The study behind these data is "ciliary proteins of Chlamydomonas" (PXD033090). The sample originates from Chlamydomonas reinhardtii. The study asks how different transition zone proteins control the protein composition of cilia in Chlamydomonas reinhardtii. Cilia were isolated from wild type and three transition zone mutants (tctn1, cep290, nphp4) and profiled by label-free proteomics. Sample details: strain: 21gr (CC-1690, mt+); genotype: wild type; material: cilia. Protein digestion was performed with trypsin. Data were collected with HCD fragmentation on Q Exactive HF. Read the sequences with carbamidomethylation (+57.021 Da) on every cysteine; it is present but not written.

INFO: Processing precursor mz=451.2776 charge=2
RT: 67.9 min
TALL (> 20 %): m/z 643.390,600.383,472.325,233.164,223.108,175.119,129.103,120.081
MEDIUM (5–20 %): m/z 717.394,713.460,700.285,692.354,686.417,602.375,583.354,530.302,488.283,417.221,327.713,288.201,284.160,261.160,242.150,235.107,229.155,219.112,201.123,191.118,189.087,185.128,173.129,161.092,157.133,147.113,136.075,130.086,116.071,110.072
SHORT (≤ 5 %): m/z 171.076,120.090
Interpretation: TSLQAILR (confidence 0.99)
Monoisotopic mass: 900.5393 Da; Mass error: +1.5 ppm; Bonds covered: 5 of 7; Protein match: Uncharacterized protein (CHLRE_06g272350v5, A0A2K3DNE6); Protein positions: 491-498; Neutral mass: 900.541 Da; Order not shown by the fragments: T1-S2, A5-I6
Peak labels:
ion	m/z
a2	161.092
b2-18	171.076
y1	175.119
b2	189.087
b3-18	284.160
y2	288.201
y4	472.325
y5-17	583.354
y5	600.383
y6	713.460